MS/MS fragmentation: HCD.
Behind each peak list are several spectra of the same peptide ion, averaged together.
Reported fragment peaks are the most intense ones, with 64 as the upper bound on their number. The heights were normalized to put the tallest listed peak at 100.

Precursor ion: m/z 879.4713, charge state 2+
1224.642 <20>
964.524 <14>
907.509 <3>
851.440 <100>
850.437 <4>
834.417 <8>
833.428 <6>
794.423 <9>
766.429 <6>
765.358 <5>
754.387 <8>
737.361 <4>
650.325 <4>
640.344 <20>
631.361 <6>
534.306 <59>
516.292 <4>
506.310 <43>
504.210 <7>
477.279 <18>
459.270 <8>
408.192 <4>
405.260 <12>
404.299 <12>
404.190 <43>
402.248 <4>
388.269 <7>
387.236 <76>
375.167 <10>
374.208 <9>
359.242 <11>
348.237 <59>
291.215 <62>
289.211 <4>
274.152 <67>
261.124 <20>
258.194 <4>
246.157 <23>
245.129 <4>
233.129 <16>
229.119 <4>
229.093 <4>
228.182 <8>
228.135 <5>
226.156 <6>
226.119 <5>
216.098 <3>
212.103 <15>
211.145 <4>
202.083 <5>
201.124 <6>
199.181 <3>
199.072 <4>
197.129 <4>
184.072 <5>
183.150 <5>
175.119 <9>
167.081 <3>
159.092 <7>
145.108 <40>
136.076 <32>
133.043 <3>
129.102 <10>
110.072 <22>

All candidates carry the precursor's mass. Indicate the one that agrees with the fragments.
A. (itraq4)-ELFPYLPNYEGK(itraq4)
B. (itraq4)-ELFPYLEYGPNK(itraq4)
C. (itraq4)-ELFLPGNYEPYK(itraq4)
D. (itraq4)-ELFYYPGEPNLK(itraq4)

A. Matches (b and y ions) = 14 for A, 11 for B, 5 for C and 6 for D.

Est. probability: 0.99
Annotated peaks: 136.076 [imm(Y)] | 145.108 [intact tag] | 183.150 [int LP-CO] | 211.145 [int LP] | 212.103 [int PN] | 233.129 [int PY-CO] | 245.129 [int FP] | 246.157 [a1] | 261.124 [int PY] | 274.152 [b1] | 291.215 [y1] | 348.237 [y2] | 359.242 [a2] | 374.208 [int PYL] | 375.167 [int PNY] | 387.236 [b2] | 408.192 [int FPY] | 459.270 [y3-H2O] | 477.279 [y3] | 504.210 [int PNYE] | 506.310 [a3] | 516.292 [b3-H2O] | 534.306 [b3] | 631.361 [b4] | 640.344 [y4] | 737.361 [y5-NH3] | 754.387 [y5] | 766.429 [a5] | 794.423 [b5] | 833.428 [y6-H2O] | 834.417 [y6-NH3] | 851.440 [y6] | 907.509 [b6] | 964.524 [y7] | 1224.642 [y9]